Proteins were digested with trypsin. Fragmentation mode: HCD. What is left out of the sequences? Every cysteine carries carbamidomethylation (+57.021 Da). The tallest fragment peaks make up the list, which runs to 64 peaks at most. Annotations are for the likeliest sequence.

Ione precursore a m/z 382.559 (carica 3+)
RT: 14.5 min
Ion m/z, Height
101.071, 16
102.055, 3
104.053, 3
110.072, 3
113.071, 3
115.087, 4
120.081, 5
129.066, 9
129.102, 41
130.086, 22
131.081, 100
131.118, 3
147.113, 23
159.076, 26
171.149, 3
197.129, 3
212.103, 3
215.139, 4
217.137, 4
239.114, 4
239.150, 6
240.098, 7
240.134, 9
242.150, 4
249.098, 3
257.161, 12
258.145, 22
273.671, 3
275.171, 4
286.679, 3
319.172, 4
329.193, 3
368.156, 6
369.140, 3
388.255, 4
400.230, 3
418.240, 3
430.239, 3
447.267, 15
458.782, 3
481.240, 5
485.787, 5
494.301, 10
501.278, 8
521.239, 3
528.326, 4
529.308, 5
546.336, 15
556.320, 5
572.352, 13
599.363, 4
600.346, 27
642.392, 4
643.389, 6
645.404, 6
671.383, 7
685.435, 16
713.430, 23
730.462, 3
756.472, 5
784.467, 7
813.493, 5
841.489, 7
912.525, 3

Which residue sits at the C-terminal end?
K, lysine.

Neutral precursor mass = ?
1144.655 Da; that is (m/z − 1.00728) times 3.

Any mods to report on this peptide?
Nope.

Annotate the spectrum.
* 101.071 = imm. Q
* 129.102 = y1-18
* 130.086 = y1-17
* 131.081 = a2
* 147.113 = y1
* 159.076 = b2
* 212.103 = b3-18
* 257.161 = y2-18
* 258.145 = y2-17
* 275.171 = y2
* 329.193 = int(ATR)
* 388.255 = y3
* 400.230 = int(AATR)
* 430.239 = int(TRAT)
* 458.782 = y8(2+)
* 485.787 = y9-17(2+)
* 494.301 = y9(2+)

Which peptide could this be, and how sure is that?
SAATRATVLQK
How sure: secure, 99%

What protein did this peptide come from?
Dolichyl-diphosphooligosaccharide--protein glycosyltransferase subunit 2 (Rpn2, Q9DBG6), residues 312 to 322.